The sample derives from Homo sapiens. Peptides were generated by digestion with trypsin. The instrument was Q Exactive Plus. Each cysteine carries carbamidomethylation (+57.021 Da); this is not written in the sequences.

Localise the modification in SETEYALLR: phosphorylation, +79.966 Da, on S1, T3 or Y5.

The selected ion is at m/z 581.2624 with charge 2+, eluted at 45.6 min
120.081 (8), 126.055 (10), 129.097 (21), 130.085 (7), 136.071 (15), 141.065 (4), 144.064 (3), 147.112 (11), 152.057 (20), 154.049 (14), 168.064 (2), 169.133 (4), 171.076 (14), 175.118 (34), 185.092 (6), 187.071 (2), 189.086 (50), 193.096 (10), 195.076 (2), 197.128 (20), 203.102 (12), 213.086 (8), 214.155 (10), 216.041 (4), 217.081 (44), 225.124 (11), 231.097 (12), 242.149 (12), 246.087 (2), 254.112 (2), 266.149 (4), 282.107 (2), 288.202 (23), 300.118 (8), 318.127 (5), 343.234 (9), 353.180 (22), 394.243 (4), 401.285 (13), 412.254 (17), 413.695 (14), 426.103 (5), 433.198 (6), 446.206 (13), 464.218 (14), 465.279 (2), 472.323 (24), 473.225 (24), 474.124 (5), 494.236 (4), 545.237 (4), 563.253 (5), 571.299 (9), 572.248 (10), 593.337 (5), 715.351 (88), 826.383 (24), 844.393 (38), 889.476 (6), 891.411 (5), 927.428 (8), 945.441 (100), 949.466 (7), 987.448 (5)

The modification must be on Y5, not on T3, to fit b(3) at 318.127, y(5) at 715.351 and y(6) at 844.393. b(2) at 217.081, y(5) at 715.351 and y(7) at 945.441 can be matched with the modification on Y5, but not with it on S1. The modification sits at Y5, so the peptide is SETEY[Phospho]ALLR.

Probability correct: 0.99
Fragment assignments: 175.118 (y(1)) | 189.086 (a(2)) | 203.102 (int. ET-CO) | 213.086 (int. ET-H2O) | 216.041 (imm(Y(ph))) | 217.081 (b(2)) | 231.097 (int. ET) | 288.202 (y(2)) | 300.118 (b(3)-H2O) | 318.127 (b(3)) | 401.285 (y(3)) | 413.695 (y(6)-H2O²⁺) | 464.218 (y(7)-H2O²⁺) | 472.323 (y(4)) | 473.225 (y(7)²⁺) | 474.124 (int. TEY[Phospho]) | 715.351 (y(5)) | 826.383 (y(6)-H2O) | 844.393 (y(6)) | 927.428 (y(7)-H2O) | 945.441 (y(7))